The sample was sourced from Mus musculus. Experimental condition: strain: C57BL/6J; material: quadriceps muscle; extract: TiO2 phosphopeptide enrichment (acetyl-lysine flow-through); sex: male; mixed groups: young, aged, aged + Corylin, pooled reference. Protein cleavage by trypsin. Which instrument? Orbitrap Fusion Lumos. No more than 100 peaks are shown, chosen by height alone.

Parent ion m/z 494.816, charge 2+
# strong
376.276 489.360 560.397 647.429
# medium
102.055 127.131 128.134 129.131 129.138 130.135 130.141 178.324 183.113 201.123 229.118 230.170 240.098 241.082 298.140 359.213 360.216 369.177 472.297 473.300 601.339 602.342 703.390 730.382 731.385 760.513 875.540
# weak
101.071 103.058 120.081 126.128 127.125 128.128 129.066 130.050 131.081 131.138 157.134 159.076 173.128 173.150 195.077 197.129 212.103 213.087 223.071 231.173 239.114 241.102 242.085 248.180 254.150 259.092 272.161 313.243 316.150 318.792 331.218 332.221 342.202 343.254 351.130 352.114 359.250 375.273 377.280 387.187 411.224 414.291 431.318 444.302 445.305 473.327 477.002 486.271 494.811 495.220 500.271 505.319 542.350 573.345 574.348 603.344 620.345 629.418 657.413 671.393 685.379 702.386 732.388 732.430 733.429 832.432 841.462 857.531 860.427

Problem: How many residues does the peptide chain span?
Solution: A total of 7 residues.

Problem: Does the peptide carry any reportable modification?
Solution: Yes. To report: a TMT 6/10/11-plex tag on K7.

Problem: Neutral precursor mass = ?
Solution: 987.617 Da, calculated as (m/z − 1.00728) × 2.

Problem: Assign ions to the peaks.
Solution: 126.13: reporter | 127.13: reporter | 127.13: reporter | 128.13: reporter | 128.13: reporter | 129.13: reporter | 129.14: reporter | 130.14: reporter | 130.14: reporter | 131.08: int. SA-CO | 131.14: reporter | 159.08: int. SA | 201.12: a2 | 229.12: b2 | 230.17: tag ion | 231.17: tag ion isotope | 254.15: int. LSA-H2O | 272.16: int. LSA | 298.14: int. DLS-H2O | 316.15: int. DLS | 342.20: b3 | 359.25: y1-NH3 | 376.28: y1 | 377.28: y1 isotope | 387.19: int. DLSA | 411.22: b4-H2O | 489.36: y2 | 500.27: b5 | 560.40: y3 | 629.42: y4-H2O | 647.43: y4 | 760.51: y5 | 857.53: y6-H2O | 875.54: y6

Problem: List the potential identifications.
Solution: IDLSAIK[TMT6plex]
How sure: 95%
Next best: nothing close

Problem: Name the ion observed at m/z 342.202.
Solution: Ion: b3. m/z: 342.202. Corresponds to the first 3 residues (IDL), charge 1+.